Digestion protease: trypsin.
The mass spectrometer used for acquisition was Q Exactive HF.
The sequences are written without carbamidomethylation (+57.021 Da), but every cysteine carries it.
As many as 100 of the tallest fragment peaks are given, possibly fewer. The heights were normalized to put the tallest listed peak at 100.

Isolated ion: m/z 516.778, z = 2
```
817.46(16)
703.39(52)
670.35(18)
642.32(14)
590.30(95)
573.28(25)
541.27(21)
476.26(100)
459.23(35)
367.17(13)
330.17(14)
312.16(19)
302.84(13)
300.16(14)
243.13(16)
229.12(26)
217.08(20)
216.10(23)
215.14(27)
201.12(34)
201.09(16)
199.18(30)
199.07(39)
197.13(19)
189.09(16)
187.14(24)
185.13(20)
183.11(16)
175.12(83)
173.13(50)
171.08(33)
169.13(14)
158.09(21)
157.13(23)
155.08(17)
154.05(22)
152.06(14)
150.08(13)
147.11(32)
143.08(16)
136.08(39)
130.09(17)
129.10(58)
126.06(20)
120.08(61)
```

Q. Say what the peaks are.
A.
120.08 → immonium F
155.08 → internal PG
158.09 → y1-NH3
173.13 → internal SL-CO
175.12 → y1
183.11 → internal SL-H2O
189.09 → a2
199.07 → b2-H2O
201.12 → internal SL
217.08 → b2
312.16 → b3-H2O
330.17 → b3
459.23 → y4-NH3
476.26 → y4
573.28 → y5-NH3
590.30 → y5
703.39 → y6

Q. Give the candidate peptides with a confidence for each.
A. ESLINPGFR
Posterior probability: 99%

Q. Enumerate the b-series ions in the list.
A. b2 and b3.

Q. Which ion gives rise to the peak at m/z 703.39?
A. The peak at m/z 703.39 comes from y6, that is, the last 6 residues (INPGFR), charge 1+.

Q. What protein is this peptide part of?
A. 3'(2'),5'-bisphosphate nucleotidase CysQ (cysQ, B4F286, Proteus mirabilis), residues 234 to 242.

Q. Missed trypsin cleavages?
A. Missed cleavages: none.